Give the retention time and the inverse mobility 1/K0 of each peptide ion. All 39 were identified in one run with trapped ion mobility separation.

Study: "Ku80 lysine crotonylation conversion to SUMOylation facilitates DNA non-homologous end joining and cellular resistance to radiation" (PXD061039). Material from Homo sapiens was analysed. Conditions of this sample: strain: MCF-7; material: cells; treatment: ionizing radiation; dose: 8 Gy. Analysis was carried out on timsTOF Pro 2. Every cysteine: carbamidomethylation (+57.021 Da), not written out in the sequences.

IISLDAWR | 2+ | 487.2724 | 44.7 min | 0.863
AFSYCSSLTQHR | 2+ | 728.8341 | 15.7 min | 1.030
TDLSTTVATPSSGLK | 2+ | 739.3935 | 27.2 min | 1.015
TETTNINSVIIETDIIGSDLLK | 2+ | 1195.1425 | 84.7 min | 1.314
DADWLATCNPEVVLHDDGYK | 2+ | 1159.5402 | 59.3 min | 1.266
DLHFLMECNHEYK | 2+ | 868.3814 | 30.6 min | 1.124
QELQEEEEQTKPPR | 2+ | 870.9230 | 7.2 min | 1.119
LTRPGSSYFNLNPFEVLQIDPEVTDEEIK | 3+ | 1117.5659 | 82.8 min | 1.104
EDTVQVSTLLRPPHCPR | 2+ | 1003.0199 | 32.3 min | 1.234
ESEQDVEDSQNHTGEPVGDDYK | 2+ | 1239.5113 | 11.9 min | 1.213
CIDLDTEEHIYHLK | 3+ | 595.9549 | 34.2 min | 0.895
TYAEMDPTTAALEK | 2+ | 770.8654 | 31.3 min | 1.027
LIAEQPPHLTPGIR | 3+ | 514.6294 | 30.0 min | 0.855
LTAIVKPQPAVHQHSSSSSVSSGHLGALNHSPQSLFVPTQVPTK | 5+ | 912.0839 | 36.6 min | 1.091
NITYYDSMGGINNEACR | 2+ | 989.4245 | 34.2 min | 1.141
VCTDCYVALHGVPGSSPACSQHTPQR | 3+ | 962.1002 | 24.2 min | 1.072
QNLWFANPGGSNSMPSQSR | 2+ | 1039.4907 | 43.0 min | 1.166
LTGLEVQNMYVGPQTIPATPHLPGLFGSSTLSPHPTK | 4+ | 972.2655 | 75.6 min | 1.187
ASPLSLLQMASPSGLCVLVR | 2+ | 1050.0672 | 84.3 min | 1.205
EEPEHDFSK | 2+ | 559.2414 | 4.0 min | 0.878
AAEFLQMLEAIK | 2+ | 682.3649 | 78.6 min | 0.998
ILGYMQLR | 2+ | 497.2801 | 36.1 min | 0.870
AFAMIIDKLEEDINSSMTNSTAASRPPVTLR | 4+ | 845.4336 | 79.1 min | 1.078
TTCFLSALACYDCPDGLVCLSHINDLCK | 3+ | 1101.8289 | 79.7 min | 1.099
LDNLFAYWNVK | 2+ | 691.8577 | 69.3 min | 0.979
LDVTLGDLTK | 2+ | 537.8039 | 45.0 min | 0.879
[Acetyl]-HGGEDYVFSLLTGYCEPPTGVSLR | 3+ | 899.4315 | 81.7 min | 1.019
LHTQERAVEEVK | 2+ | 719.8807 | 19.4 min | 1.021
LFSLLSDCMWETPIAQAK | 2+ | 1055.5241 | 80.0 min | 1.230
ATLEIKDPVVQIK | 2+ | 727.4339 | 38.3 min | 1.067
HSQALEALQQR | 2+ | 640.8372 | 9.0 min | 0.949
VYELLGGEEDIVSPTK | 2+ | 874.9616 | 52.5 min | 1.120
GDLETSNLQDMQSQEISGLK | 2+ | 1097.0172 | 45.6 min | 1.221
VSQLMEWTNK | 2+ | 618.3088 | 30.5 min | 0.931
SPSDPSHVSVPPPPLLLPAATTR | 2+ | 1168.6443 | 57.0 min | 1.295
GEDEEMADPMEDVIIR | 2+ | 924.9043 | 57.3 min | 1.119
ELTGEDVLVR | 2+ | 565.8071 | 29.3 min | 0.911
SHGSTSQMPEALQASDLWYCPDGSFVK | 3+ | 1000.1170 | 62.8 min | 1.059
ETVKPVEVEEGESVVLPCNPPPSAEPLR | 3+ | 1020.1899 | 49.3 min | 1.059